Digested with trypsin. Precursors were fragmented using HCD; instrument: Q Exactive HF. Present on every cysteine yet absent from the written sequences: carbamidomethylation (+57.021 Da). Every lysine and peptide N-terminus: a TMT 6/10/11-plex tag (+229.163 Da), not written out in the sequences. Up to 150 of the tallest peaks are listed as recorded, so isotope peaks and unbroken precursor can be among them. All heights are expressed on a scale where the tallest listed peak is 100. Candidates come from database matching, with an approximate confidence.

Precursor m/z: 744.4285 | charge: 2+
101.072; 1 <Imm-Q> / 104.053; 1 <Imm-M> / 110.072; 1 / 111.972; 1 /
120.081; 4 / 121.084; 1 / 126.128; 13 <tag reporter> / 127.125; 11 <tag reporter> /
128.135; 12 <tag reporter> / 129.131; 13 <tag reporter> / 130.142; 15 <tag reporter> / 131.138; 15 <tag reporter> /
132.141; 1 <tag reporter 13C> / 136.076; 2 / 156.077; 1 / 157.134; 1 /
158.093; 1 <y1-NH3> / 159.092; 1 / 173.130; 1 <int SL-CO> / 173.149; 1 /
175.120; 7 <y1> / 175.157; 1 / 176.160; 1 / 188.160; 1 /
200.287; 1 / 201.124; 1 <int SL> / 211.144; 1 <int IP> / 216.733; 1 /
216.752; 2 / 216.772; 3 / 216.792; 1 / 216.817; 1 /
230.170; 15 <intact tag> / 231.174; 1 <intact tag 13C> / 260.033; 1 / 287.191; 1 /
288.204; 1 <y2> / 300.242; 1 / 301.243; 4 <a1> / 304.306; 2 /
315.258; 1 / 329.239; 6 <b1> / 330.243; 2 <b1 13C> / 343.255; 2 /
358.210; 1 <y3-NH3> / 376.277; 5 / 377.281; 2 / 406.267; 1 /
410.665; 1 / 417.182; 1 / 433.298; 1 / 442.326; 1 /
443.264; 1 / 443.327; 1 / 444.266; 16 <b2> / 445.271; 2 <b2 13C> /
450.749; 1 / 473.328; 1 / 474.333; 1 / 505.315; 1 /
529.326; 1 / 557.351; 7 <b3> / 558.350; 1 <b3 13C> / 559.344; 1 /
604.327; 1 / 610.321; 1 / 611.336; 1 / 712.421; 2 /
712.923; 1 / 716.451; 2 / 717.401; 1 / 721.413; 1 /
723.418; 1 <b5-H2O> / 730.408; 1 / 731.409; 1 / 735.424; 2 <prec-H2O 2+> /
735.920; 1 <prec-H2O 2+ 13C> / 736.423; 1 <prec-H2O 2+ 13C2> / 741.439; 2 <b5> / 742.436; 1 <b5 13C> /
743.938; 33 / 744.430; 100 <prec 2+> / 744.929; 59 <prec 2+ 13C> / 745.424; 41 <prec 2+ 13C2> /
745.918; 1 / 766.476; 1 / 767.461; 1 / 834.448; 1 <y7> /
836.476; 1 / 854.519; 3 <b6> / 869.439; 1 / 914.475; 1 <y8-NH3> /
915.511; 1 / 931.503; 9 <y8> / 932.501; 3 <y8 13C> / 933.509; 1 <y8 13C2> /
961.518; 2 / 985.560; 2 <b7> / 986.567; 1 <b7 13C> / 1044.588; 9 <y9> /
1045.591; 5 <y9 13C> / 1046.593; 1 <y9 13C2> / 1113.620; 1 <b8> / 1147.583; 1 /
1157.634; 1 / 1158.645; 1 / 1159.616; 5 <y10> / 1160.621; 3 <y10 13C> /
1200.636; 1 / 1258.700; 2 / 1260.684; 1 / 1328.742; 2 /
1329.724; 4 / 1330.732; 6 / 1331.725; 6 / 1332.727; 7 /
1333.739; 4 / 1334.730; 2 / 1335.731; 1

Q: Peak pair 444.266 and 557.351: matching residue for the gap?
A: The difference is 113.085, which corresponds to leucine or isoleucine (L/I), residue mass 113.084.

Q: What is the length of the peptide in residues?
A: 11 residues in total.

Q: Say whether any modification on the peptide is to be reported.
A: Negative.

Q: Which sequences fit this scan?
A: VDIPSLMQSIR
Est. probability: 0.99

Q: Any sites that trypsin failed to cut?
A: No missed cleavages.

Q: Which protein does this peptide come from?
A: Protein O-linked-mannose beta-1,4-N-acetylglucosaminyltransferase 2 (Pomgnt2, Q5NDF0), residues 452 to 462.

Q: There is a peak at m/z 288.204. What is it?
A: Ion y2 is the peak at m/z 288.204: the last 2 residues (IR), charge 1+.